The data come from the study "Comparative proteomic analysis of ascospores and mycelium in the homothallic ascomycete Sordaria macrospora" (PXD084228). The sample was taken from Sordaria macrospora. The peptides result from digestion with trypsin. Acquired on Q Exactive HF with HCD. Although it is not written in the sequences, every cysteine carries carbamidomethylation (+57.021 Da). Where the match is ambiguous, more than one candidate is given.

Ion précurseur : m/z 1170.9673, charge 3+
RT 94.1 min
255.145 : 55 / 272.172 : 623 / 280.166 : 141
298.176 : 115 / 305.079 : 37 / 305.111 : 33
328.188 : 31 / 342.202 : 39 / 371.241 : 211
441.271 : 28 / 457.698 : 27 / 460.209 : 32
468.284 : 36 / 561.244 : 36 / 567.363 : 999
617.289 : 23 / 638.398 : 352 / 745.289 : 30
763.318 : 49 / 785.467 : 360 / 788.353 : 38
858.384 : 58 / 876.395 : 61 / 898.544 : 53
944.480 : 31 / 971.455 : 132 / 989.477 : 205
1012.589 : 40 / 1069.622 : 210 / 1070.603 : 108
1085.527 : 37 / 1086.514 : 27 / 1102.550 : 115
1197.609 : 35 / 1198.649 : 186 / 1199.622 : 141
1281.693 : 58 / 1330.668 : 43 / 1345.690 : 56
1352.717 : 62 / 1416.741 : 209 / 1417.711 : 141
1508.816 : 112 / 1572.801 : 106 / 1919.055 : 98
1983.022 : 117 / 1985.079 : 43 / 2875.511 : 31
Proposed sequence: ATSAETSDLLLLDVVPLSLGVAM(+15.99)EGNIFAPVVPR
How sure: near certain
Also possible: nothing close
Formula: C157H260N38O50S | Calculated monoisotopic mass: 3509.8691 Da | Mass error: +3.1 ppm | Matched intensity: 82% | Bond coverage: 19 of 33 | From protein: non-chaperonin molecular chaperone ATPase (SMACR_04972, A0A8S8ZGD3) | Position in protein: 473-506
Fragment ions: 272.172: y2, 371.241: y3, 567.363: y5, 638.398: y6, 785.467: y7, 898.544: y8, 1012.589: y9, 1069.622: y10, 1198.649: y11, 1345.690: y12, 1416.741: y13, 1572.801: y15, 460.209: b5, 561.244: b6, 763.318: b8, 876.395: b9, 989.477: b10, 1102.550: b11, 1330.668: b13, 255.145: y2-NH3, 441.271: y8-NH3++, 1281.693: y12-CH4SO, 1508.816: y15-CH4SO, 745.289: b8-H2O, 858.384: b9-H2O, 971.455: b10-H2O, 280.166: internal PLS-H2O, 298.176: internal PLS, 328.188: internal LDV, 342.202: internal DLL, 468.284: internal PLSLG